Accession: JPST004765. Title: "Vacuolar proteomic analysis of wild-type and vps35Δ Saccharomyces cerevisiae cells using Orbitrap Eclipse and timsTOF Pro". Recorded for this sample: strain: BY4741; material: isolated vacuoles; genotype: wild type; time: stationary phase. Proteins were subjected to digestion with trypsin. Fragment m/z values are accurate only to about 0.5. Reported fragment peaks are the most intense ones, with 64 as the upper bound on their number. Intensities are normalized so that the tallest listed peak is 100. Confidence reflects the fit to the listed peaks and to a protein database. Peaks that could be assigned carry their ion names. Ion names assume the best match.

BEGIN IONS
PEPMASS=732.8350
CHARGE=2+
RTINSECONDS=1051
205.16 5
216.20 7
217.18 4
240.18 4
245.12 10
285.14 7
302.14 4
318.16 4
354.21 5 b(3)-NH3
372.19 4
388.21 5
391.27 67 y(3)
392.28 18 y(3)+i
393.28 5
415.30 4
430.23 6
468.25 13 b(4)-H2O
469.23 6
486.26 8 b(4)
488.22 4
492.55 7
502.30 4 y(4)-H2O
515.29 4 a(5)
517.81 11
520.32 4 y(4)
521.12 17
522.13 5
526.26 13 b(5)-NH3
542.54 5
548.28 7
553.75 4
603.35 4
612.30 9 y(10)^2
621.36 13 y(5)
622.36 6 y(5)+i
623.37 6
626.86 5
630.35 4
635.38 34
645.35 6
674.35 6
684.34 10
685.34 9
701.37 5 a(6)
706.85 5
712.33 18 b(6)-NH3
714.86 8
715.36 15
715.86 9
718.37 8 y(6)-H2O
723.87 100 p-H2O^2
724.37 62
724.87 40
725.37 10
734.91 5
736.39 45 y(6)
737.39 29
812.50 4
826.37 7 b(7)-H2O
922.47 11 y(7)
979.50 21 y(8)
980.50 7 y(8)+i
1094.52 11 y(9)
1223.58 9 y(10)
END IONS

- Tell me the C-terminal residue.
  K = lysine.

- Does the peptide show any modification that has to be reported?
  No.

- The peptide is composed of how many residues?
  12 residues long.

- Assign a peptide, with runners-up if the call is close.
  QLEDGWDTEPFK
Match confidence: confident, 99%

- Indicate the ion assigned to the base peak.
  m/z 723.87, ion p-H2O^2, the whole peptide after loss of water.

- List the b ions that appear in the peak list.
  b4.

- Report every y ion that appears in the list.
  y3, y4, y5, y6, y7, y8, y9 and y10.

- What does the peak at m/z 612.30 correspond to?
  That peak, m/z 612.30, is y(10)^2: the last 10 residues (EDGWDTEPFK), charge 2+.